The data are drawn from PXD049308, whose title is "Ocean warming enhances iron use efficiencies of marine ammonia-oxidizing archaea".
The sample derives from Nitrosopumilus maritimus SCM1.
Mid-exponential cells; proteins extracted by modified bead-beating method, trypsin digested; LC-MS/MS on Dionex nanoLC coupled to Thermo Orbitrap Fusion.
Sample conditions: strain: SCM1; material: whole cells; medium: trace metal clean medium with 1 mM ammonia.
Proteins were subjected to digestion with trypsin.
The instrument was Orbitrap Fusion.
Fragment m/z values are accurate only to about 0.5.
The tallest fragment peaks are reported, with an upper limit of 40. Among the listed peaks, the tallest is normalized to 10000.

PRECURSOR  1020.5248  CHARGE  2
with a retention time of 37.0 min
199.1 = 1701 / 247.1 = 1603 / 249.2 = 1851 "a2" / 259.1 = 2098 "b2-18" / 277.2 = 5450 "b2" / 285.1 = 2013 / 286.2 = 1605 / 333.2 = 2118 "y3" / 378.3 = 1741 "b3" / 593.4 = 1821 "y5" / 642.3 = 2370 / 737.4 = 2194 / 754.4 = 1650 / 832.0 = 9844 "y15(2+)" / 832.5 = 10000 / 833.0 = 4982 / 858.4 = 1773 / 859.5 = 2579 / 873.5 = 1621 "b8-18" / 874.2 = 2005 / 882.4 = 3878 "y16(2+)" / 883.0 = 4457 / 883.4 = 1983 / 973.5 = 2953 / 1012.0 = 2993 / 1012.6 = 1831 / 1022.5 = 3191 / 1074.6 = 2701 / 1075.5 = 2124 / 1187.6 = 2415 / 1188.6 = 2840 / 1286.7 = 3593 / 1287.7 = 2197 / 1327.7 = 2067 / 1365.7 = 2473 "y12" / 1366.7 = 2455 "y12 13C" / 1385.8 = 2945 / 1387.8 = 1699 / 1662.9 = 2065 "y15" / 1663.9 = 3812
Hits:
* LYTPSLSEKPMAEFLADK (0.90)
Modifications: none
Molecular formula: C93H146N20O29S
Monoisotopic mass: 2039.0285 Da
Error: +3.2 ppm
Explained intensity: 32%
From protein: Putative [LysW]-lysine/[LysW]-ornithine hydrolase (lysK, A9A1L3)